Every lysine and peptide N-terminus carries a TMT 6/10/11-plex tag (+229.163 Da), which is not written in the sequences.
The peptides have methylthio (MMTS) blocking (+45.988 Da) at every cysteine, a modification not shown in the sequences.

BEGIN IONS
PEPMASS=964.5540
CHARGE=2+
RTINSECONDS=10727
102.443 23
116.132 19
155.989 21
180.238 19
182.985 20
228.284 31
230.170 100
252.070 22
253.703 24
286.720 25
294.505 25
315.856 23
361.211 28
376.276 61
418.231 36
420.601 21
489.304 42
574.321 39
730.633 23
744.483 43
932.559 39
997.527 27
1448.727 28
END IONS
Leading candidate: MGVGPPLDSTPTVAK
Chance of being right: 0.90
Other candidates: none
PTMs: only the fixed ones | Formula: C80[13C]8H148N18[15N]2O25S | Backbone bonds with an ion: 6 of 14 | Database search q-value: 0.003 | Neutral mass: 1927.093 Da
Peak labels: 230.170: tag ion; 361.211: b1; 376.276: y1; 418.231: b2; 489.304: a3; 574.321: b4; 744.483: y5; 932.559: y7

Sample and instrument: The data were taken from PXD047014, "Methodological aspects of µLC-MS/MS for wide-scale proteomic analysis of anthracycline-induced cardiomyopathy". The sample was taken from Oryctolagus cuniculus. Recorded for this sample: strain: New Zealand White; material: left ventricular myocardium; tmt channels: daunorubicin-treated and saline control, 3 animals each. The proteins were cleaved with trypsin. Recorded with HCD fragmentation (instrument: Q Exactive).